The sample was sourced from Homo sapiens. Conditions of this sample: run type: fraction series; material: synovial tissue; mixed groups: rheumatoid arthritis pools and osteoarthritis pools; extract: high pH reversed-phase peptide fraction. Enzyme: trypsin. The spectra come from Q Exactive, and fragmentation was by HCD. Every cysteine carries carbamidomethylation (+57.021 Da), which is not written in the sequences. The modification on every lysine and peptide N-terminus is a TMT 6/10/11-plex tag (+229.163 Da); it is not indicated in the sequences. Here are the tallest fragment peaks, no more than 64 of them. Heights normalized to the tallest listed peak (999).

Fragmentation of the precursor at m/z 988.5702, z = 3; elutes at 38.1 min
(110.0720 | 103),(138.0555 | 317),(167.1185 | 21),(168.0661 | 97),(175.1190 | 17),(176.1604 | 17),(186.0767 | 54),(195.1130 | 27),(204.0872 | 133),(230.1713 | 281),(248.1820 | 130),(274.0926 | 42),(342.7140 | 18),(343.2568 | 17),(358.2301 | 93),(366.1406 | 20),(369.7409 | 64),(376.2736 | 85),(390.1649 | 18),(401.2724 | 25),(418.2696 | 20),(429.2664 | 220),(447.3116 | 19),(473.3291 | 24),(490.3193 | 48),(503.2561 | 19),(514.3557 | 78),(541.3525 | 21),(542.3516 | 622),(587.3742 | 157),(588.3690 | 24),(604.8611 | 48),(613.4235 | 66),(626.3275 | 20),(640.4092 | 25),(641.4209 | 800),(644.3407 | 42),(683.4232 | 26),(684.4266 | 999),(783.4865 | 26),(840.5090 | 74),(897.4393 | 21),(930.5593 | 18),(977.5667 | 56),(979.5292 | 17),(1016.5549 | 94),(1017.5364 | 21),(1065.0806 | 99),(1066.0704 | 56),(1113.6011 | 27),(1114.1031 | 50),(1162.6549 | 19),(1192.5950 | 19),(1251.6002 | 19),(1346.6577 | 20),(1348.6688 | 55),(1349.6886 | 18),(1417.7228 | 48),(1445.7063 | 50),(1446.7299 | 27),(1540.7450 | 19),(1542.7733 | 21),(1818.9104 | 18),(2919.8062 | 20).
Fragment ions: y1 at 376.27, y3 at 490.32, y4 at 587.37, y5 at 684.43, y5(2+) at 342.71, y6 at 783.49, y7 at 840.51, y8 at 977.57, y18(2+) at 1016.55, y19(2+) at 1065.08, y20(2+) at 1113.60, b1 at 358.23, b2 at 429.27, b3 at 542.35, b4 at 641.42, a2 at 401.27, a3 at 514.36, a4 at 613.42, internal PP-28 at 167.12, internal PP at 195.11, internal PYE at 390.16, Imm-H at 110.07, intact tag at 230.17, y20(2+) 13C at 1114.10
Peptide: QALVPPPPPGTPYELSLHGVPPGGK (prob. 99%)
Mass error: +6.8 ppm
Matched intensity: 71%
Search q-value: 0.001
Protein match: Tenascin-X (TNXB, P22105)
Position in protein: 1014-1038
Taxon: Homo sapiens
Order not shown by the fragments: P8-L17